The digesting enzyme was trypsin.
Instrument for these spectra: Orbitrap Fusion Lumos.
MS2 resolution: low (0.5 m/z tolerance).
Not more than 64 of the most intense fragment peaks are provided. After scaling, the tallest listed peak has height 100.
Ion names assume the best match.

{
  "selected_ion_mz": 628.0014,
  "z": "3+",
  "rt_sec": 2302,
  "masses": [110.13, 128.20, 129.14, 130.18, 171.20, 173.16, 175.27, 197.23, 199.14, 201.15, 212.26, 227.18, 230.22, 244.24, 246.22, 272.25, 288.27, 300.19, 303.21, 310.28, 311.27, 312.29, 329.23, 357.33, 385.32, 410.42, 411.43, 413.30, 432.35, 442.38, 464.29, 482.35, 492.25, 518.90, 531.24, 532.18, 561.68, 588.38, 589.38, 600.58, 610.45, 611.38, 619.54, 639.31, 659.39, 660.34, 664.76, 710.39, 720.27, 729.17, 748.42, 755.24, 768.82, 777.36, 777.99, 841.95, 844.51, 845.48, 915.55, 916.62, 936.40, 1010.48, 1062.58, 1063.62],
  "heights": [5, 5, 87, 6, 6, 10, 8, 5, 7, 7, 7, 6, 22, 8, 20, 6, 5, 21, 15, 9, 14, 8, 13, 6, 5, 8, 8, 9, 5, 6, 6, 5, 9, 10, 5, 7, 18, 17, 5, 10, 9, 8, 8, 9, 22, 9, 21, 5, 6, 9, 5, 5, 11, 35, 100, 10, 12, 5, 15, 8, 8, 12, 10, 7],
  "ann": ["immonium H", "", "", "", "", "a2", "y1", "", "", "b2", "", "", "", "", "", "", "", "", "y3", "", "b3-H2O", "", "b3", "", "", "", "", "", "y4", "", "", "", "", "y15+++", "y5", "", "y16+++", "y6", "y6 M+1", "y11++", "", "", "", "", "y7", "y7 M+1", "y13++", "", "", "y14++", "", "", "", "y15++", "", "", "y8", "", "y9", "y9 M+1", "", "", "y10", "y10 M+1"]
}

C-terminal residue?
Residue: arginine (R).

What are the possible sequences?
1. VTKPEAGHFAK[Carbamidomethyl]AGVEAGR (90%)

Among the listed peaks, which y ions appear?
y1, y3, y4, y5, y6, y7, y8, y9, y10, y11, y13, y14, y15 and y16.

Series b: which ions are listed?
b2 and b3.

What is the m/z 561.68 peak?
The ion y16+++ accounts for m/z 561.68: the last 16 residues (KPEAGHFAKAGVEAGR), charge 3+.

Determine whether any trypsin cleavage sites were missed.
No missed sites.